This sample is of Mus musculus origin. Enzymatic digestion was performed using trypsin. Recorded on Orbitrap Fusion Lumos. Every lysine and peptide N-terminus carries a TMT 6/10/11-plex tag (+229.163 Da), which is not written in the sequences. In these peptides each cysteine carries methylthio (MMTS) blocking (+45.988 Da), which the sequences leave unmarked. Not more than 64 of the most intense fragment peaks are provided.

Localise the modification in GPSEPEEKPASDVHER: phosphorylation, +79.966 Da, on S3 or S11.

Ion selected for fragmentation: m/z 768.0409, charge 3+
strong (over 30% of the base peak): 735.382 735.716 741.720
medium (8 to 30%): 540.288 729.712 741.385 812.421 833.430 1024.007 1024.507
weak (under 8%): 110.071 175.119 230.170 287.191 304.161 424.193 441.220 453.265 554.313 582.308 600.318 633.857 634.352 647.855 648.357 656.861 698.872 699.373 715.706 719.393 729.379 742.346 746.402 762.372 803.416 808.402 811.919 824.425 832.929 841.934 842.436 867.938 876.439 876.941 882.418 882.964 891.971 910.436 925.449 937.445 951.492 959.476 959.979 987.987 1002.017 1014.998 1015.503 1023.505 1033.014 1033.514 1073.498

y9 2+ at 634.352, y12 2+ at 811.919 and y8 at 910.436 can be explained by S3 but not by S11. Site: S3. Peptide: GPS[+79.9663]EPEEKPASDVHER.

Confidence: confident, 99%
Ions assigned:
- 175.119: y1
- 304.161: y2
- 441.220: y3
- 540.288: y4
- 742.346: y6
- 910.436: y8
- 634.352: y9 2+
- 698.872: y10 2+
- 811.919: y12 2+
- 876.439: y13 2+
- 287.191: b1
- 424.193: y3-NH3
- 959.476: y15-H3PO4 2+
- 453.265: b3-H3PO4
- 582.308: b4-H3PO4
- 808.402: b6-H3PO4
- 937.445: b7-H3PO4
- 647.855: b8-H3PO4 2+
- 832.929: b12-H3PO4 2+
- 735.382: prec-H3PO4 3+
- 762.372: prec-NH3 3+
- 110.071: imm H
- 230.170: intact tag
- 648.357: b8-H3PO4 2+ 13C
- 699.373: y10 2+ 13C
- 812.421: y12 2+ 13C
- 833.430: b12-H3PO4 2+ 13C
- 876.941: y13 2+ 13C
- 959.979: y15-H3PO4 2+ 13C